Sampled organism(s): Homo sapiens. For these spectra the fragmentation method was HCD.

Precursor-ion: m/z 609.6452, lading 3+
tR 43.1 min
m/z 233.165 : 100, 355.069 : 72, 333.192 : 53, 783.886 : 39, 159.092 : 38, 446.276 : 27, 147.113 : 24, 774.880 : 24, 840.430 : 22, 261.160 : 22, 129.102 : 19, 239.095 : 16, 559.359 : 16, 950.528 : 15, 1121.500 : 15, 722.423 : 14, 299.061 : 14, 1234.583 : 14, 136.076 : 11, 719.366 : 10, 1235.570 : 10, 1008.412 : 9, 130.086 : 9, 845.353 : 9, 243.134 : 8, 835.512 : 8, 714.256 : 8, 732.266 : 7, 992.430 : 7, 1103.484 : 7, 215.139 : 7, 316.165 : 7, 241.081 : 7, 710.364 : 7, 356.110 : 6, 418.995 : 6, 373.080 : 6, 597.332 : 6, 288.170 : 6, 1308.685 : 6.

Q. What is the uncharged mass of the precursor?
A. 1825.914 Da, obtained as 3 × (m/z − 1.00728).

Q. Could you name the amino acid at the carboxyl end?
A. The residue is lysine (K).

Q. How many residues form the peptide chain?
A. It contains 14 residues.

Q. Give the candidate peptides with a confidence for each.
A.
1. FLEEDDKDLYILWK (very strong, 99%)

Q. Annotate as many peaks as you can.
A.
- y1-H2O, 129.102
- y1-NH3, 130.086
- imm Y, 136.076
- y1, 147.113
- imm W, 159.092
- int. LE-CO, 215.139
- a2, 233.165
- int. LE, 243.134
- b2, 261.160
- y2-NH3, 316.165
- y2, 333.192
- y3, 446.276
- y4, 559.359
- y9 2+, 597.332
- y11-H2O 2+, 710.364
- y11 2+, 719.366
- y5, 722.423
- y12-H2O 2+, 774.880
- y12 2+, 783.886
- y6, 835.512
- y13 2+, 840.430
- y7, 950.528
- y10, 1308.685

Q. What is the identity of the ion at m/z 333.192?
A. Peak at m/z 333.192, assigned y2: the last 2 residues (WK), charge 1+.

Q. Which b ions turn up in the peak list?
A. b2.